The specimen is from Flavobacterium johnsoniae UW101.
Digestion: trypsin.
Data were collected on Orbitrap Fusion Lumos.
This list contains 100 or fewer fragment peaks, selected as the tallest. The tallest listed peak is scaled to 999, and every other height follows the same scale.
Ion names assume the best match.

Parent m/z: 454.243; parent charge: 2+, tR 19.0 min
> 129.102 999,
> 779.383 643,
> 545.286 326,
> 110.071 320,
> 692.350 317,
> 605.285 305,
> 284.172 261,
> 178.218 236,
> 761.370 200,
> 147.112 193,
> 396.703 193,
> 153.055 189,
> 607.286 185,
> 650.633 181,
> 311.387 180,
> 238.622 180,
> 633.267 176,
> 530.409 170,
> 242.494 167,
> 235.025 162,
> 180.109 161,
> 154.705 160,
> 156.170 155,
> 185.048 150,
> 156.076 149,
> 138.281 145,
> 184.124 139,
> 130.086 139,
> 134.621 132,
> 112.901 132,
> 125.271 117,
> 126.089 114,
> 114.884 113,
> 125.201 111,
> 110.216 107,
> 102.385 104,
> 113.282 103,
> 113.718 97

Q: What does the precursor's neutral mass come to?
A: 906.471 Da, found by subtracting 1.00728 from the m/z and multiplying the difference by 2.

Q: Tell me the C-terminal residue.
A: That is lysine (K).

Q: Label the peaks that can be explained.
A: 110.071 (immonium H) | 129.102 (y1-H2O) | 130.086 (y1-NH3) | 147.112 (y1) | 284.172 (y2) | 545.286 (y4) | 607.286 (b5-NH3) | 692.350 (y5) | 761.370 (b6) | 779.383 (y6)

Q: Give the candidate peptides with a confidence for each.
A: KSFFNHK
Probability: 99%

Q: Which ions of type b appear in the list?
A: b6.

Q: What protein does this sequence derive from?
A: Glyoxylate/hydroxypyruvate reductase B (Fjoh_1909, A5FIN4), residues 118 to 124.